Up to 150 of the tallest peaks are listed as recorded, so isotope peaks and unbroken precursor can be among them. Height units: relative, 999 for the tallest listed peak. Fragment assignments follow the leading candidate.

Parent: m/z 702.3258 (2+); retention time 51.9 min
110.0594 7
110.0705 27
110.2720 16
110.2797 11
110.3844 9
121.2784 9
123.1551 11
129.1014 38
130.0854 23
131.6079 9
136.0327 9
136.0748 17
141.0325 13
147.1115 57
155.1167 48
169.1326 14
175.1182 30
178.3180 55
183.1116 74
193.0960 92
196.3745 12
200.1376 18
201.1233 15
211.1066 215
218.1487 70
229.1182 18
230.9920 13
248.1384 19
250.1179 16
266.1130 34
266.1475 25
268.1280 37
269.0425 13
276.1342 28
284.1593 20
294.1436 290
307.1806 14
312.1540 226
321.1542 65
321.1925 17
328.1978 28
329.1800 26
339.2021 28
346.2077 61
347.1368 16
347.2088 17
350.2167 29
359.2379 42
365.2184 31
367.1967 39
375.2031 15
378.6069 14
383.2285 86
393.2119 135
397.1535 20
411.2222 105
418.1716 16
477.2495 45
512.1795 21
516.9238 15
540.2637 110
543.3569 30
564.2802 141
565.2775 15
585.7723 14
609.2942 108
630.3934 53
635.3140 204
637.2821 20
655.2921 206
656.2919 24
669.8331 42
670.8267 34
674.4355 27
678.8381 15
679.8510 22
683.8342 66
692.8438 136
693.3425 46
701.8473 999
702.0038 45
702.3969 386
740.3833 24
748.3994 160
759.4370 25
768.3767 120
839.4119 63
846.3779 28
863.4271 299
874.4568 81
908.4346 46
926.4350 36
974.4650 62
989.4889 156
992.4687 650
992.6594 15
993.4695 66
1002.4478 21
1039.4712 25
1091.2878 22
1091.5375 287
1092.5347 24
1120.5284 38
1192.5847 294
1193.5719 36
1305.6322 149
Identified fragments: 175.1182 (y1) | 359.2379 (y3) | 543.3569 (y5) | 630.3934 (y6) | 759.4370 (y7) | 874.4568 (y8) | 989.4889 (y9) | 1120.5284 (y10) | 609.2942 (y11++) | 307.1806 (y6-NH3++) | 266.1130 (b3-H2O) | 397.1535 (b4-H2O) | 512.1795 (b5-H2O)
Peptide: EGPMDDESAIAIR
Estimated confidence: 0.90
Next best: n/a
Modifications: none
Mass error: -2.0 ppm
Explained intensity: 8%
Cleavages seen: 9 of 12
Observed mass: 1402.637 Da
Order not fixed by the main ion series: E1-G2, A9-I10, A11-I12

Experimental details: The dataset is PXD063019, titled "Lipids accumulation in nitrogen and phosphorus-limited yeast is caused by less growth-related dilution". The study's record names Yarrowia lipolytica and Rhodotorula toruloides. Recorded for this sample: strain: IFO0880; material: cells; method: label-free data-dependent acquisition, Orbitrap Fusion Lumos. Enzyme used for proteolysis: trypsin. Fragmented by HCD.